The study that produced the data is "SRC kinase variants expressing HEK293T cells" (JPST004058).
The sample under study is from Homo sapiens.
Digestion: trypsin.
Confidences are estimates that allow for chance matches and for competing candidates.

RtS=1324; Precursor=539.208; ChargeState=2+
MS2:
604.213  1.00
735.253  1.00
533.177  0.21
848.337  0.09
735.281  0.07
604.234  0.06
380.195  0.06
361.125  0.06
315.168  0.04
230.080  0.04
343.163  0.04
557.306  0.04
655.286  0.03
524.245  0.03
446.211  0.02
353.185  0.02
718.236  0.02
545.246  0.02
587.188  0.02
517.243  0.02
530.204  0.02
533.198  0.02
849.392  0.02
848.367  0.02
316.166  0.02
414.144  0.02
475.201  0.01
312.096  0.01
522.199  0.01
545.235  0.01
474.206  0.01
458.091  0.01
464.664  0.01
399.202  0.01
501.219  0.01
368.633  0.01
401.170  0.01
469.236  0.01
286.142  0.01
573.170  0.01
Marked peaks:
mz,ion
533.177,y3
604.213,y4
735.253,y5
848.337,y6
230.080,b3
343.163,b4
474.206,b5
545.235,b6
587.188,y4-NH3
718.236,y5-NH3
315.168,a4
446.211,a5
517.243,a6
530.204,precursor-H2O^2+
286.142,int GDL
ID: GGDLMAY[Phospho]DR (confidence 99%)
Modifications: phosphorylation on Y7; Share of listed intensity explained: 81%; Bonds covered: 4 of 8; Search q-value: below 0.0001; Protein match: Heterogeneous nuclear ribonucleoprotein K (HNRNPK, P61978); Protein's organism: Homo sapiens; Precursor neutral mass: 1076.401 Da